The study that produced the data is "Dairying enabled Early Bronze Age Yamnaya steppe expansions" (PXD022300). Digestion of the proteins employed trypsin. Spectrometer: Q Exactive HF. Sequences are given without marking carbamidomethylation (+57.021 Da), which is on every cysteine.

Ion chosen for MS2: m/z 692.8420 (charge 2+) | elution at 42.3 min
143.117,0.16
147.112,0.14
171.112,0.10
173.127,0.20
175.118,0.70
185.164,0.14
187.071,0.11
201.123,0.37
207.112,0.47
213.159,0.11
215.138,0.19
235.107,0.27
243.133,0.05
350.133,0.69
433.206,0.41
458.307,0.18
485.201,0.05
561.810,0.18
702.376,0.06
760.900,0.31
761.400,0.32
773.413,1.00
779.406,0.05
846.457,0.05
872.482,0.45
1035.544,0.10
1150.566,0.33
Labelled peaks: 175.12 is y1 +R; 458.31 is y4 +VAI; 702.38 is y6 +ED; 773.41 is y7 +A; 872.48 is y8 +V; 1035.54 is y9 +Y; 1150.57 is y10 +D; 235.11 is b2 +YA; 350.13 is b3 +D; 207.11 is a2; 143.12 is int. VA-CO; 171.11 is int. VA; 187.07 is int. AD
Possible sequences:
1) YADYVAEDVAIR - 99%
Mods: none
Chemical formula: C62H93N15O21
Share of listed intensity explained: 64%
Backbone bonds with an ion: 7 of 11
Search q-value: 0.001
Precursor neutral mass: 1383.669 Da
Residues whose order the peaks leave open: Y1-A2, E7-D8, V9-I11